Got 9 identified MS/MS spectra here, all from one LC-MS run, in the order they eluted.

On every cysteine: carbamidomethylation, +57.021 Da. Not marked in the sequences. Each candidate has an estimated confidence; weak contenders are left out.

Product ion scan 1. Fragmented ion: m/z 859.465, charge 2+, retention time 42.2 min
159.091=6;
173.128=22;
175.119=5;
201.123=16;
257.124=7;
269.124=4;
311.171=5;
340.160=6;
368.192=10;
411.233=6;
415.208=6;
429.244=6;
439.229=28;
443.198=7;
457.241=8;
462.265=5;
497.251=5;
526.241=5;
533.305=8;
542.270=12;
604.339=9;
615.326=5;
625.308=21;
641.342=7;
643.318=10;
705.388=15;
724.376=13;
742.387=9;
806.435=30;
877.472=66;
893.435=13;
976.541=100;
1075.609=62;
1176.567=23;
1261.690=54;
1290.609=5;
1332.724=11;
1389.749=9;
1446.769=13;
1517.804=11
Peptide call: TVAGGAWVVATTAATSVR (0.99)
Stretches of unproven order: T1-V2, T15-V17
Marked peaks: 159.091 [immonium W], 173.128 [a2], 175.119 [y1], 201.123 [b2], 257.124 [internal AGGA], 311.171 [b4-H2O], 368.192 [b5-H2O], 429.244 [a6], 439.229 [b6-H2O], 457.241 [b6], 462.265 [y4], 533.305 [y5], 604.339 [y6], 615.326 [a7], 625.308 [b7-H2O], 643.318 [b7], 705.388 [y7], 724.376 [b8-H2O], 742.387 [b8], 806.435 [y8], 877.472 [y9], 976.541 [y10], 1075.609 [y11], 1261.690 [y12], 1332.724 [y13], 1389.749 [y14], 1446.769 [y15], 1517.804 [y16]

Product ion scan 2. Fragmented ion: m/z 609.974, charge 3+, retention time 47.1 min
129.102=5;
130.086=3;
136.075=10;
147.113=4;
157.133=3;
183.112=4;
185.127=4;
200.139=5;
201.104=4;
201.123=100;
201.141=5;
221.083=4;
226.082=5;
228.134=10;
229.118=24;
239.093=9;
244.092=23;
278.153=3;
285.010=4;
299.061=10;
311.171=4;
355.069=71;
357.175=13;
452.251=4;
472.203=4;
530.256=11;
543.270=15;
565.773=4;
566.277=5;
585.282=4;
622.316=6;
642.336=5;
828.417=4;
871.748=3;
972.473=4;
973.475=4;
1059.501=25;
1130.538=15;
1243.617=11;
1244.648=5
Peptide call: DIENILASGSWVHQMK (0.99)
Stretches of unproven order: D1-I2, E3-N4, G9-S10, H13-Q14
Marked peaks: 129.102 [y1-H2O], 130.086 [y1-NH3], 147.113 [y1], 157.133 [internal LA-CO], 185.127 [internal LA], 200.139 [internal NI-CO], 201.123 [a2], 226.082 [internal EN-H2O], 228.134 [internal NI], 229.118 [b2], 244.092 [internal EN], 278.153 [y2], 357.175 [internal IEN], 472.203 [b4], 530.256 [y9 2+], 543.270 [y4], 565.773 [y10 2+], 566.277 [y10 2+ 13C], 585.282 [b5], 622.316 [y11 2+], 642.336 [y5], 828.417 [y6], 972.473 [y8], 973.475 [y8 13C], 1059.501 [y9], 1130.538 [y10], 1243.617 [y11]

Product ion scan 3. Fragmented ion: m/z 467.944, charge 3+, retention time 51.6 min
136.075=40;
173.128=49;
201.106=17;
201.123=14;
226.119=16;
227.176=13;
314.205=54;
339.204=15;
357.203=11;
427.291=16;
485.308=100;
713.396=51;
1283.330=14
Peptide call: SIIIYVPMPQLK (0.90)
Stretches of unproven order: S1-I2, Y5-V6, P7-M8, P9-K12
Marked peaks: 136.075 [immonium Y], 173.128 [a2], 201.123 [b2], 226.119 [internal PQ], 227.176 [internal II], 314.205 [b3], 339.204 [internal PQL], 357.203 [y6 2+], 427.291 [b4], 485.308 [y4], 713.396 [y6]

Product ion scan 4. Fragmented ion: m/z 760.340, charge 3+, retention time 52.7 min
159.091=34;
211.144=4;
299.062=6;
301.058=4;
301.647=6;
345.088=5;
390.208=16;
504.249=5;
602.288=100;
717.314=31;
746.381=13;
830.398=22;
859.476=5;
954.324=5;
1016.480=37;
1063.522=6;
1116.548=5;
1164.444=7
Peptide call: DSCFQDSGGPLVWLDPDTNR (0.90)
Stretches of unproven order: D1-G9, P10-V12, P16-D17, T18-R20
Marked peaks: 159.091 [immonium W], 211.144 [internal PL], 301.647 [y5 2+], 345.088 [b3-H2O], 390.208 [y3], 602.288 [y5], 717.314 [y6], 830.398 [y7], 954.324 [b9], 1016.480 [y8]

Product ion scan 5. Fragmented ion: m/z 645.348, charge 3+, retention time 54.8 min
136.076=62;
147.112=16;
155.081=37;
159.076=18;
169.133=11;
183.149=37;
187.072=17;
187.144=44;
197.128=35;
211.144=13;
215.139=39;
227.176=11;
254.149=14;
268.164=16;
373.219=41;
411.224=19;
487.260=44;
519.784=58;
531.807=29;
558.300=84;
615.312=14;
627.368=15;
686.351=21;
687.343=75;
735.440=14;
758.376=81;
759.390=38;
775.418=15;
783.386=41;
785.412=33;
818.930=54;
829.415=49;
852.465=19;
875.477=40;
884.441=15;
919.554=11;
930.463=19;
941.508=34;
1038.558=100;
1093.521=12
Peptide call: LTAIDLLTYTAAEANPTR (0.99)
Stretches of unproven order: L1-T2, A3-L6, L7-T8, P16-R18
Marked peaks: 136.076 [immonium Y], 187.144 [a2], 197.128 [b2-H2O], 215.139 [b2], 227.176 [internal LL], 268.164 [b3-H2O], 373.219 [y3], 487.260 [y4], 558.300 [y5], 627.368 [b6], 687.343 [y6], 758.376 [y7], 759.390 [y14-H2O 2+], 829.415 [y8], 930.463 [y9], 1093.521 [y10]

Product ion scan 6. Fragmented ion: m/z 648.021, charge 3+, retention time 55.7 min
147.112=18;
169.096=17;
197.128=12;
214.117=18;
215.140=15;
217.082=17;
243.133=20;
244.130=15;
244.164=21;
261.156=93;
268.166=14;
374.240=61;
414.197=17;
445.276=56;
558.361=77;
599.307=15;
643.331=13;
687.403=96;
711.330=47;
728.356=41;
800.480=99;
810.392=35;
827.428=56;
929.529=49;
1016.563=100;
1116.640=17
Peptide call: VNSLNAEVVSELELAINK (0.99)
Stretches of unproven order: V1-N2, S3-A6
Marked peaks: 147.112 [y1], 214.117 [b2], 215.140 [internal EL-CO], 217.082 [internal SE], 243.133 [internal EL], 244.130 [y2-NH3], 261.156 [y2], 374.240 [y3], 414.197 [internal NAEV], 445.276 [y4], 558.361 [y5], 599.307 [b6], 687.403 [y6], 711.330 [b7-NH3], 728.356 [b7], 800.480 [y7], 810.392 [b8-NH3], 827.428 [b8], 929.529 [y8], 1016.563 [y9]

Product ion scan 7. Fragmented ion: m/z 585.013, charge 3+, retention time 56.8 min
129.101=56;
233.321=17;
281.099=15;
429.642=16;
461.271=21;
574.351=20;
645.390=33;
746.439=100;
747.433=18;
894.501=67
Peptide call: KLPNLEQAITALSNLK (0.90)
Stretches of unproven order: K1-A8, S13-K16
Marked peaks: 129.101 [y1-H2O], 461.271 [y4], 574.351 [y5], 645.390 [y6], 746.439 [y7], 894.501 [b8]

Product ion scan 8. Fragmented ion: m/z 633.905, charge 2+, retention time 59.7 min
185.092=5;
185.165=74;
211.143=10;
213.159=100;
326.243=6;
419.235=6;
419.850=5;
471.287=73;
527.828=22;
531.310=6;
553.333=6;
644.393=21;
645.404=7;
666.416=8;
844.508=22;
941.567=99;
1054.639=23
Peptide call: LVLPSLLAALEK (0.90)
Stretches of unproven order: L1-V2, S5-L6, A8-K12
Marked peaks: 185.092 [internal PS], 185.165 [a2], 211.143 [internal LP], 213.159 [b2], 326.243 [b3], 471.287 [y9 2+], 527.828 [y10 2+], 531.310 [y5], 553.333 [internal PSLLAA], 644.393 [y6], 844.508 [y8], 941.567 [y9], 1054.639 [y10]

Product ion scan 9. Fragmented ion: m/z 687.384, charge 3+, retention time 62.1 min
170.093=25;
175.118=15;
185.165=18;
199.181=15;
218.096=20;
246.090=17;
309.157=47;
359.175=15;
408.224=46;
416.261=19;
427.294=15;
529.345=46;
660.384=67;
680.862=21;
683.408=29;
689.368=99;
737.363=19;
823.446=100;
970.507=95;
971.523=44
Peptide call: VLQQTLPPNVFYMLLQR (0.90)
Stretches of unproven order: V1-L6, P7-V10, L15-Q16
Marked peaks: 175.118 [y1], 185.165 [a2], 309.157 [internal PPN], 408.224 [internal PPNV], 416.261 [y3], 529.345 [y4], 660.384 [y5], 680.862 [y11-NH3 2+], 683.408 [b6], 689.368 [y11 2+], 823.446 [y6], 970.507 [y7]

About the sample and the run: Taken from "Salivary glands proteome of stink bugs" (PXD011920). Salivary glands of four mature females per species dissected, sonicated in extraction buffer, centrifuged; reduced, alkylated, 2D Clean-Up Kit, in-solution trypsin digestion; nanoLC-ESI Q Exactive Plus, positive mode. Conditions of this sample: material: salivary glands (mature females); extract: soluble protein, trypsin digest. Peptides were generated by digestion with trypsin. MS instrument: Q Exactive Plus.